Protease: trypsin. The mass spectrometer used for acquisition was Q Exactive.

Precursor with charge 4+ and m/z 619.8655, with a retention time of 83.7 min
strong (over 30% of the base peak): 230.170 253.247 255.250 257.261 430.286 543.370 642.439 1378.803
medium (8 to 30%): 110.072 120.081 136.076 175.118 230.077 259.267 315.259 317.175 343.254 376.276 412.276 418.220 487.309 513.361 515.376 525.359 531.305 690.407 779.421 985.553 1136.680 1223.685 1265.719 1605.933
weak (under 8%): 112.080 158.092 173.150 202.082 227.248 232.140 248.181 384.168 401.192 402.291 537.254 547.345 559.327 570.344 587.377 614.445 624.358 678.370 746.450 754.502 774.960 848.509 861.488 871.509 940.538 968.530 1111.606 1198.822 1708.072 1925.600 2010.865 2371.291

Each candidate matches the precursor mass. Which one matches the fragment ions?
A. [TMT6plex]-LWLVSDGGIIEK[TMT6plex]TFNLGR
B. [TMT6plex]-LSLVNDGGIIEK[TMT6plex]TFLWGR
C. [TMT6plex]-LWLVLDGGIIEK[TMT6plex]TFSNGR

B fits best. Ion types: b and y; matched: 3 for A, 18 for B and 3 for C.

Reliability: near certain, 99%
Explained peaks:
m/z 543.37: b(3)
m/z 430.29: b(2)
m/z 1378.80: y(9)
m/z 230.17: tag ion
m/z 642.44: b(4)
m/z 985.55: b(8)
m/z 343.25: b(1)
m/z 1265.72: y(8)
m/z 515.38: a(3)
m/z 1136.68: y(7)
m/z 175.12: y(1)
m/z 120.08: F immonium
m/z 1605.93: y(12)
m/z 230.08: internal-ND
m/z 779.42: y(6)
m/z 531.31: y(4)
m/z 412.28: b(2)-H2O
m/z 525.36: b(3)-H2O
m/z 315.26: a(1)
m/z 487.31: internal-EK[TMT6plex]
m/z 418.22: y(3)
m/z 232.14: y(2)
m/z 774.96: y(11)++
m/z 968.53: b(8)-NH3
m/z 614.45: a(4)
m/z 678.37: y(5)
m/z 402.29: a(2)
m/z 158.09: y(1)-NH3
m/z 401.19: y(3)-NH3
m/z 202.08: internal-ND-CO
m/z 871.51: b(6)
m/z 746.45: y(10)++
m/z 624.36: y(8)-H2O++